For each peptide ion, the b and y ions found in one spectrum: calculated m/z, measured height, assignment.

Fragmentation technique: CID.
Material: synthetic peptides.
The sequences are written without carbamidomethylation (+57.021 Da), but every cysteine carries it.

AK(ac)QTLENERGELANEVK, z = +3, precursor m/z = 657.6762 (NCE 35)
1) 242.150 | 10 b2
2) 246.181 | 1 y2
3) 370.208 | 3 b3
4) 471.256 | 1 b4
5) 489.267 | 1 y4
6) 556.788 | 1 b9++
7) 560.304 | 1 y5
8) 572.801 | 2 y10++
9) 584.340 | 2 b5
10) 585.299 | 1 b10++
11) 629.823 | 8 y11++
12) 649.820 | 2 b11++
13) 673.388 | 1 y6
14) 694.344 | 17 y12++
15) 706.362 | 1 b12++
16) 713.383 | 1 b6
17) 750.886 | 10 y13++
18) 801.410 | 33 y14++
19) 802.430 | 7 y7
20) 859.452 | 1 y8
21) 863.424 | 3 b15++
22) 865.439 | 100 y15++

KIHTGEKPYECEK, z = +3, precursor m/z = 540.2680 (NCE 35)
1) 240.650 | 3 b4++
2) 242.186 | 4 b2
3) 379.245 | 6 b3
4) 397.730 | 17 b7++
5) 413.176 | 69 y6++
6) 436.186 | 7 y3
7) 446.256 | 2 b8++
8) 477.223 | 7 y7++
9) 480.293 | 2 b4
10) 565.229 | 7 y4
11) 570.255 | 10 y9++
12) 592.309 | 3 b10++
13) 620.779 | 22 y10++
14) 666.357 | 12 b6
15) 672.324 | 3 b11++
16) 689.309 | 100 y11++
17) 728.292 | 19 y5
18) 736.846 | 25 b12++
19) 745.851 | 85 y12++
20) 794.452 | 20 b7
21) 825.345 | 48 y6
22) 953.440 | 2 y7
23) 1139.504 | 3 y9
24) 1240.551 | 2 y10

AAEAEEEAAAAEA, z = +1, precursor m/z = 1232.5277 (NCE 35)
1) 601.246 | 2 b6
2) 730.289 | 2 b7
3) 801.326 | 9 b8
4) 872.363 | 23 b9
5) 943.400 | 51 b10
6) 1014.437 | 100 b11
7) 1143.480 | 1 b12

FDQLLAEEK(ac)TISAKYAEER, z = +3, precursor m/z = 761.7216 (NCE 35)
1) 263.103 | 2 b2
2) 304.162 | 2 y2
3) 391.161 | 8 b3
4) 433.204 | 3 y3
5) 477.238 | 7 y8++
6) 504.241 | 11 y4
7) 533.780 | 3 y9++
8) 584.304 | 5 y10++
9) 617.329 | 14 b5
10) 667.305 | 4 y5
11) 669.357 | 10 y11++
12) 688.366 | 8 b6
13) 733.878 | 17 y12++
14) 798.399 | 39 y13++
15) 817.409 | 3 b7
16) 833.918 | 100 y14++
17) 866.437 | 1 y7
18) 890.460 | 70 y15++
19) 947.002 | 33 y16++
20) 1011.031 | 15 y17++
21) 1068.545 | 6 y18++
22) 1116.557 | 1 b9

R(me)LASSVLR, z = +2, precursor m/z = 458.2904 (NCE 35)
1) 175.119 | 60 y1
2) 284.208 | 1 b2
3) 288.203 | 3 y2
4) 355.245 | 3 b3
5) 371.235 | 2 b7++
6) 373.232 | 4 y7++
7) 387.271 | 4 y3
8) 442.277 | 3 b4
9) 474.303 | 3 y4
10) 529.309 | 14 b5
11) 561.336 | 9 y5
12) 628.378 | 80 b6
13) 632.373 | 33 y6
14) 741.462 | 100 b7
15) 745.457 | 35 y7

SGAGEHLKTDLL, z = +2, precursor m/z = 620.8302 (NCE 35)
1) 216.098 | 2 b3
2) 245.186 | 5 y2
3) 390.704 | 2 b8++
4) 402.162 | 3 b5
5) 420.253 | 2 y7++
6) 441.227 | 3 b9++
7) 461.261 | 2 y4
8) 484.774 | 1 y8++
9) 498.741 | 26 b10++
10) 513.285 | 7 y9++
11) 539.221 | 9 b6
12) 548.803 | 6 y10++
13) 555.283 | 100 b11++
14) 577.314 | 3 y11++
15) 589.356 | 21 y5
16) 652.305 | 22 b7
17) 702.440 | 10 y6
18) 780.400 | 13 b8
19) 839.499 | 19 y7
20) 881.448 | 4 b9
21) 968.541 | 1 y8
22) 996.474 | 15 b10
23) 1025.563 | 2 y9
24) 1109.559 | 3 b11

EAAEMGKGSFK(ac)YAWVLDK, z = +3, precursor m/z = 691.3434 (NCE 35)
1) 201.087 | 3 b2
2) 262.140 | 8 y2
3) 272.124 | 4 b3
4) 330.689 | 2 y5++
5) 366.208 | 4 y6++
6) 375.224 | 10 y3
7) 401.167 | 4 b4
8) 431.192 | 5 b9++
9) 447.740 | 14 y7++
10) 474.292 | 13 y4
11) 504.726 | 4 b10++
12) 532.207 | 6 b5
13) 532.792 | 10 y8++
14) 589.229 | 5 b6
15) 589.779 | 16 b11++
16) 606.327 | 14 y9++
17) 649.843 | 7 y10++
18) 660.372 | 44 y5
19) 671.311 | 16 b12++
20) 678.353 | 13 y11++
21) 706.829 | 5 b13++
22) 717.324 | 3 b7
23) 731.409 | 34 y6
24) 742.401 | 5 y12++
25) 770.912 | 100 y13++
26) 774.345 | 4 b8
27) 799.869 | 4 b14++
28) 836.432 | 71 y14++
29) 849.403 | 10 b15++
30) 861.377 | 3 b9
31) 894.472 | 59 y7
32) 900.953 | 27 y15++
33) 905.945 | 16 b16++
34) 936.472 | 30 y16++
35) 963.459 | 7 b17++
36) 971.990 | 5 y17++
37) 1008.445 | 9 b10
38) 1064.578 | 7 y8
39) 1178.551 | 2 b11

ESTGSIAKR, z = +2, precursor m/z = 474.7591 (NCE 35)
1) 175.119 | 36 y1
2) 217.082 | 4 b2
3) 244.171 | 6 y4++
4) 303.214 | 16 y2
5) 366.722 | 100 y7++
6) 374.251 | 81 y3
7) 375.151 | 10 b4
8) 387.703 | 7 b8++
9) 410.238 | 90 y8++
10) 462.183 | 41 b5
11) 487.335 | 30 y4
12) 574.367 | 30 y5
13) 575.267 | 15 b6
14) 631.389 | 62 y6
15) 646.304 | 3 b7
16) 732.436 | 24 y7
17) 774.399 | 12 b8
18) 819.468 | 6 y8

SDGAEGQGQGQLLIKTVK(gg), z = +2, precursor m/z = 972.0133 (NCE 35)
1) 331.125 | 1 b4
2) 360.224 | 17 y2
3) 460.167 | 5 b5
4) 461.272 | 22 y3
5) 517.189 | 2 b6
6) 557.353 | 1 y9++
7) 589.367 | 100 y4
8) 645.247 | 8 b7
9) 649.893 | 3 y11++
10) 702.269 | 54 b8
11) 713.922 | 2 y12++
12) 742.433 | 11 y13++
13) 792.405 | 3 b16++
14) 806.954 | 12 y14++
15) 815.535 | 42 y6
16) 830.328 | 9 b9
17) 841.939 | 3 b17++
18) 842.473 | 7 y15++
19) 870.984 | 37 y16++
20) 887.349 | 3 b10
21) 928.619 | 28 y7
22) 1015.408 | 7 b11
23) 1056.678 | 5 y8
24) 1113.699 | 34 y9
25) 1128.492 | 14 b12
26) 1241.758 | 24 y10
27) 1298.779 | 34 y11
28) 1354.660 | 40 b14
29) 1426.838 | 3 y12
30) 1482.755 | 11 b15
31) 1483.859 | 20 y13
32) 1583.802 | 10 b16
33) 1612.902 | 1 y14
34) 1682.871 | 41 b17
35) 1683.939 | 34 y15

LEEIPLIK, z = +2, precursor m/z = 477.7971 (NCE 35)
1) 243.134 | 39 b2
2) 372.177 | 10 b3
3) 373.281 | 1 y3
4) 421.255 | 1 y7++
5) 470.334 | 17 y4
6) 485.261 | 1 b4
7) 583.418 | 13 y5
8) 695.397 | 2 b6
9) 712.460 | 100 y6
10) 808.482 | 4 b7
11) 841.503 | 10 y7

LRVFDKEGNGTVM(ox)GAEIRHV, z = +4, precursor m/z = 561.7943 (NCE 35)
1) 255.145 | 5 y2
2) 262.669 | 8 y4++
3) 270.192 | 5 b2
4) 327.190 | 5 y5++
5) 362.709 | 5 y6++
6) 376.866 | 3 y10+++
7) 391.219 | 16 y7++
8) 406.547 | 3 b11+++
9) 411.246 | 16 y3
10) 433.887 | 8 y12+++
11) 444.751 | 19 b7++
12) 464.737 | 14 y8++
13) 473.261 | 8 b8++
14) 488.582 | 16 b13+++
15) 507.589 | 8 b14+++
16) 514.271 | 5 y9++
17) 516.329 | 19 b4
18) 524.330 | 38 y4
19) 530.283 | 8 b9++
20) 531.268 | 8 b15+++
21) 538.607 | 8 y15+++
22) 593.306 | 11 y11++
23) 609.317 | 8 b11++
24) 625.972 | 3 y17+++
25) 631.356 | 27 b5
26) 650.327 | 38 y12++
27) 653.373 | 68 y5
28) 658.852 | 38 b12++
29) 664.011 | 35 b18+++
30) 678.838 | 16 y13++
31) 709.697 | 100 b19+++
32) 711.029 | 8 y19+++
33) 724.410 | 11 y6
34) 732.369 | 5 b13++
35) 743.359 | 11 y14++
36) 759.451 | 14 b6
37) 760.880 | 62 b14++
38) 781.432 | 35 y7
39) 796.398 | 11 b15++
40) 860.920 | 19 b16++
41) 864.920 | 3 y16++
42) 928.467 | 3 y8
43) 995.512 | 3 b18++

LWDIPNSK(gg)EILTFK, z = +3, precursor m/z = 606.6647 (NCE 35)
1) 294.181 | 1 y2
2) 300.171 | 19 b2
3) 395.229 | 4 y3
4) 415.198 | 14 b3
5) 496.792 | 1 y7++
6) 508.313 | 4 y4
7) 528.282 | 6 b4
8) 534.777 | 1 b8++
9) 540.308 | 5 y8++
10) 621.397 | 3 y5
11) 645.856 | 100 y10++
12) 702.398 | 10 y11++
13) 750.440 | 7 y6
14) 759.912 | 57 y12++
15) 852.951 | 10 y13++
16) 1290.705 | 1 y10

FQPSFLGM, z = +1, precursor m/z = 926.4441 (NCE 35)
1) 607.287 | 7 b5
2) 651.317 | 100 y6
3) 720.372 | 35 b6
4) 777.393 | 12 b7